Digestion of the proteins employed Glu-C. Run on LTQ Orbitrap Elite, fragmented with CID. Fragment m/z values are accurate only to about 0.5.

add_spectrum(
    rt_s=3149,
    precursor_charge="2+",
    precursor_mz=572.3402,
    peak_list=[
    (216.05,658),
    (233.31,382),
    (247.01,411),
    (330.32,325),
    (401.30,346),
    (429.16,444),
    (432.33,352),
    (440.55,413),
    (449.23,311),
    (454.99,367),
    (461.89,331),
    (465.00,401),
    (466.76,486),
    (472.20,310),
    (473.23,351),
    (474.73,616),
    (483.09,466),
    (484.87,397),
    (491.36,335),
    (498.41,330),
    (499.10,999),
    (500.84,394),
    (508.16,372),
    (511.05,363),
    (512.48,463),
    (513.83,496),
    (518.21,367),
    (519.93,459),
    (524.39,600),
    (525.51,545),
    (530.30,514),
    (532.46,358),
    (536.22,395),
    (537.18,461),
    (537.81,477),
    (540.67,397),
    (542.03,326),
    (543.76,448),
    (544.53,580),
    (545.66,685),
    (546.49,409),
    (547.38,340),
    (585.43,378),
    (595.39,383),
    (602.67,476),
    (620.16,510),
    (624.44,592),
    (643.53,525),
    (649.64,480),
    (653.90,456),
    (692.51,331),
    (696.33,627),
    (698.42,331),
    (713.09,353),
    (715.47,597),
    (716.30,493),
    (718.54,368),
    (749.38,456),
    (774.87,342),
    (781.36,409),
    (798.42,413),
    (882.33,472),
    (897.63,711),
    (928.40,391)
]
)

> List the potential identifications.
1) SQNVIKKVVE 99%

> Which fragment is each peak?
{"216.05": "b2", "247.01": "y2", "330.32": "b3", "429.16": "b4", "602.67": "y5", "715.47": "y6", "798.42": "b7", "897.63": "b8", "928.40": "y8"}

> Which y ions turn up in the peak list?
y2, y5, y6 and y8.

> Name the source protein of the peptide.
Curved DNA-binding protein (cdb4, Q09184), residues 32 to 41.